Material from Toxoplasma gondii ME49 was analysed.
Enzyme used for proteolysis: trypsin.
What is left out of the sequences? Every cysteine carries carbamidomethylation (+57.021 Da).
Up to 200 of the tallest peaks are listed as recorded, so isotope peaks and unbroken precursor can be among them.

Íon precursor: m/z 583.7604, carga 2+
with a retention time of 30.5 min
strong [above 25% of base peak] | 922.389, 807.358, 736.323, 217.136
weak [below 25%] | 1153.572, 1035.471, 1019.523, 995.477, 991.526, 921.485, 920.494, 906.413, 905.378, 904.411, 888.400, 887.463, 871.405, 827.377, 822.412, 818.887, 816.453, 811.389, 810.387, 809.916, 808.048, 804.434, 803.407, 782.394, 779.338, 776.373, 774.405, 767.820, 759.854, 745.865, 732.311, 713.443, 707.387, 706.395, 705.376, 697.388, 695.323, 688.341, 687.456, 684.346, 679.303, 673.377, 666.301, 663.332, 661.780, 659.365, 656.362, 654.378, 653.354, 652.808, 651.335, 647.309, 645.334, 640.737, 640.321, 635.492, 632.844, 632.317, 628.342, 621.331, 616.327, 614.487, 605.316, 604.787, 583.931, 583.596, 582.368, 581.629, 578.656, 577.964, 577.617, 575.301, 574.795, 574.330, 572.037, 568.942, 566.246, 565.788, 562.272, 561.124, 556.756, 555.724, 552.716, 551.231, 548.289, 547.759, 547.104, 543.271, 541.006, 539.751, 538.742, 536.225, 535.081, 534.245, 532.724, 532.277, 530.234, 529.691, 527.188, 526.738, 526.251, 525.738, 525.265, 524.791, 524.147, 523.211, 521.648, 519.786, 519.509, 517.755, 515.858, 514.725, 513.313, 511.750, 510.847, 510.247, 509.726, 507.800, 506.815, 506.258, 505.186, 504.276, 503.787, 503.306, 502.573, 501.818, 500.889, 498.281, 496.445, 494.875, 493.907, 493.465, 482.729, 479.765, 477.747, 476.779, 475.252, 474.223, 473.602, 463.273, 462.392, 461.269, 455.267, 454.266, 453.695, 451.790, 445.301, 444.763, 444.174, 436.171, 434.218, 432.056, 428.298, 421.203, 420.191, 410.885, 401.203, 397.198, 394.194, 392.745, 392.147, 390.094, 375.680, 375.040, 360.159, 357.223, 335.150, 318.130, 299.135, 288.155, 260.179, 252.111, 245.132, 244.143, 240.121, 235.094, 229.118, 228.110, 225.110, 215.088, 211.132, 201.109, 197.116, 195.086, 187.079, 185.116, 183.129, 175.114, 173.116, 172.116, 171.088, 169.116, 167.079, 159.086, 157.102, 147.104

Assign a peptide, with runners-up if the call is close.
MIDAGMNVCR
How sure: confident, 99%

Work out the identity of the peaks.
m/z 217.136: a2
m/z 229.118: internal ID
m/z 245.132: b2
m/z 335.150: y2
m/z 360.159: b3
m/z 434.218: y3
m/z 509.726: y9-17^2
m/z 679.303: y5
m/z 736.323: y6
m/z 807.358: y7
m/z 922.389: y8
m/z 1035.471: y9